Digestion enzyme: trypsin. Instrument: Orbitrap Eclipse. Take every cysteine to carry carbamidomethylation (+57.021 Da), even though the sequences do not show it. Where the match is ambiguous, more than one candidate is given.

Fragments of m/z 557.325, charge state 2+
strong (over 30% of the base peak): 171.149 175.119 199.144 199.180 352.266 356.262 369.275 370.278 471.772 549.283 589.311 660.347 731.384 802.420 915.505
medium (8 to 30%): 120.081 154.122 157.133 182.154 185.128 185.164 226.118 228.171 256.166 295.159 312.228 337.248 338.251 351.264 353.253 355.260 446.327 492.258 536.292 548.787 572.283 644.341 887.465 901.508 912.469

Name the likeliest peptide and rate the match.
1) VVLAAAPPGYR (99%)

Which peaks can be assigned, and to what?
internal-LA-CO 157.133
a2 171.149
y1 175.119
internal-LA 185.128
b2 199.144
internal-LAA 256.166
y5++ 295.159
b3 312.228
y4 492.258
y5-NH3 572.283
y5 589.311
y6 660.347
y7 731.384
y8 802.420
y9 915.505

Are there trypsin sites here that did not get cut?
There are none.

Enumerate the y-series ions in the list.
y1, y4, y5, y6, y7, y8 and y9.